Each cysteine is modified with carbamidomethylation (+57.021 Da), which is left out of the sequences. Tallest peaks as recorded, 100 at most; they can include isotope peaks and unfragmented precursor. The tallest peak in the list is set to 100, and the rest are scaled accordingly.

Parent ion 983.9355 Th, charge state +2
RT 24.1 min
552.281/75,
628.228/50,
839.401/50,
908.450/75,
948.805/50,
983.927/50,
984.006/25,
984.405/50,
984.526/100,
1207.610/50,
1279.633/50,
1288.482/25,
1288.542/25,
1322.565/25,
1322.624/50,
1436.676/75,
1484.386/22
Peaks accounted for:
| m/z | ion |
|---|---|
| 552.281 | y(4) |
| 908.450 | y(7) |
| 1436.676 | y(12) |
| 628.228 | b(6)-NH3 |
| 1207.610 | y(10) |
| 1322.624 | y(11) |
Possible sequences:
- EADTNNDGEIDIQEFTR: probable
Modified residues: none; Theoretical neutral mass: 1965.8552 Da; Precursor error: +0.6 ppm; Bond coverage: 5 of 16; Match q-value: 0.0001; Measured neutral mass: 1965.856 Da; Residues the ladder does not order: E1-N5, G8-I10, D11-Q13, E14-R17

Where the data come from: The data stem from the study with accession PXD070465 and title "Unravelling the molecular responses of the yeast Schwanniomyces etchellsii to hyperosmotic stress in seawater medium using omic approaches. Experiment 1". Conditions of this sample: organism: Schwanniomyces etchellsii; strain: CECT 11406; material: yeast cells. Digestion protease: trypsin. Acquisition instrument: TripleTOF 6600+.